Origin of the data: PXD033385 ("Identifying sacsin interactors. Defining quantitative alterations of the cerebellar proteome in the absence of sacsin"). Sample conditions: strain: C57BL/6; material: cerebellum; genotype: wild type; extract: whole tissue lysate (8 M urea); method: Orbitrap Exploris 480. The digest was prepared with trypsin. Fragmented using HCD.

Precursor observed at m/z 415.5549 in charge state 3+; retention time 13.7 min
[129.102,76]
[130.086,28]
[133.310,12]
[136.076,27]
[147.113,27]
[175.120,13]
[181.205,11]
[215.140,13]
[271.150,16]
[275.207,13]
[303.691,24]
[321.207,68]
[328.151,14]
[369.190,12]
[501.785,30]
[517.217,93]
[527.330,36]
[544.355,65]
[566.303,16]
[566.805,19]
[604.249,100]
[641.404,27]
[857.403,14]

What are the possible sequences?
{"NRMDSPQIRK": 0.99}

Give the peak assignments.
y1-H2O (129.102), y1-NH3 (130.086), y1 (147.113), b2 (271.150), y5^2 (321.207), b4 (517.217), y4-NH3 (527.330), y4 (544.355), b5 (604.249), y5 (641.404)

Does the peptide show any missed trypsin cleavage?
It contains 2, located after R2 and R9.

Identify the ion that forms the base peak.
m/z 604.249 is due to b5, that is, the first 5 residues (NRMDS), charge 1+.